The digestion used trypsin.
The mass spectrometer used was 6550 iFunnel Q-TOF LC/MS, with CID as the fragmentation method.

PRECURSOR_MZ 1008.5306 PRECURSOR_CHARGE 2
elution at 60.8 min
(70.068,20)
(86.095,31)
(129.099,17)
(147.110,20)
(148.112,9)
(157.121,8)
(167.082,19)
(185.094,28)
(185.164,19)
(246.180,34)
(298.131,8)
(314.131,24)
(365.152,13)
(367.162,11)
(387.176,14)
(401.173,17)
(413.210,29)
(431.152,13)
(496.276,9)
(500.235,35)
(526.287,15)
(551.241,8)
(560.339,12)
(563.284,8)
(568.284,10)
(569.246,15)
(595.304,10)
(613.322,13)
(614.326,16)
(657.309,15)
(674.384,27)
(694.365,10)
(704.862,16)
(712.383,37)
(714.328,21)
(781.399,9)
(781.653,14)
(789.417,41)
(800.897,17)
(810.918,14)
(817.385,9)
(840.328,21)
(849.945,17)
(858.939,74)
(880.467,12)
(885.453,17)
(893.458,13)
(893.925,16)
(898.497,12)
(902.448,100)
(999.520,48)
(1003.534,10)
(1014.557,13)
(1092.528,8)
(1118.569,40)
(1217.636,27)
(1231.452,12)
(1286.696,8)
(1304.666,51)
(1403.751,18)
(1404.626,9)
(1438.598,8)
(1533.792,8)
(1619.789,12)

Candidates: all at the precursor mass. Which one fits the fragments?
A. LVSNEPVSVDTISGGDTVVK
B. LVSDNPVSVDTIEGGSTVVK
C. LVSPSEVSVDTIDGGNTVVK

C, LVSPSEVSVDTIDGGNTVVK.

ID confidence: 99%
Fragment matches: y18++ at 902.448, y17++ at 858.939, y13 at 1304.666, prec-H2O++ at 999.520, y8 at 789.417, y11 at 1118.569, b7 at 712.383, internal-PSEVS at 500.235, y2 at 246.180, L/I immonium at 86.095, internal-SP at 185.094, y12 at 1217.636, y7 at 674.384, y1 at 147.110, P immonium at 70.068, a2 at 185.164, internal-SP-H2O at 167.082, y14 at 1403.751, y17-H2O++ at 849.945, y9-NH3 at 885.453, y18-NH3++ at 893.925, b6 at 613.322, y18-H2O++ at 893.458, b9-H2O at 880.467, b9 at 898.497, y16 at 1619.789, y5 at 560.339, b7-H2O at 694.365, b6-H2O at 595.304, y10 at 1003.534, b8-H2O at 781.399